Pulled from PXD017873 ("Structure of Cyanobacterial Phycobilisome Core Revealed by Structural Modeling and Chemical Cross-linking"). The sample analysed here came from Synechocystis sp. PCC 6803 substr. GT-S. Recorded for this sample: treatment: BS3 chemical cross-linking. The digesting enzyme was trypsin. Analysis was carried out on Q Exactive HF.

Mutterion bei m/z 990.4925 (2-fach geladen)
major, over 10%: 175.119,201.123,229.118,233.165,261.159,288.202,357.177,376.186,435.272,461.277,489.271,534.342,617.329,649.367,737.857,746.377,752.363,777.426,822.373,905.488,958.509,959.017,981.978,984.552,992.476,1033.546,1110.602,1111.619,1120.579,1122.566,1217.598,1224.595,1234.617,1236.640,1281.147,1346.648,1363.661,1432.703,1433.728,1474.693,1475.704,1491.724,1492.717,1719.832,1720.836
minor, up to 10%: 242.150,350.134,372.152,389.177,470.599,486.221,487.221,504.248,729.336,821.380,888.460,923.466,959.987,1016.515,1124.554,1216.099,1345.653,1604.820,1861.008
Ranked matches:
1. FLDLQENSQQQDVFLR | 99%
PTMs: none
Chemical formula: C87H134N24O29
Precursor error: -2.2 ppm
Matched intensity: 77%
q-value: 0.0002
Source protein: Slr0909 protein (slr0909, Q55375)
Residues: 158-173
Organism: Synechocystis sp.
Measured neutral mass: 1978.970 Da
Residues the ladder does not order: F1-L2
Annotated peaks: 376.19 b3; 1363.66 y11; 1234.62 y10; 435.27 y3; 1492.72 y12 M+1; 1491.72 y12; 175.12 y1; 1120.58 y9; 905.49 y7; 649.37 y5; 233.17 a2; 288.20 y2; 534.34 y4; 777.43 y6; 1475.70 y12-NH3 M+1; 746.38 b6; 357.18 internal-DLQ; 261.16 b2; 617.33 b5; 1033.55 y8; 201.12 internal-LD-CO; 1217.60 y10-NH3; 461.28 a4; 1346.65 y11-NH3; 1474.69 y12-NH3; 489.27 b4; 229.12 internal-LD; 1720.84 y14 M+1; 737.86 y12-NH3++; 1719.83 y14; 981.98 parent-NH3++; 372.15 internal-QEN; 1604.82 y13; 888.46 y7-NH3; 242.15 internal-LQ; 1016.52 y8-NH3; 1345.65 y11-H2O; 486.22 internal-DLQE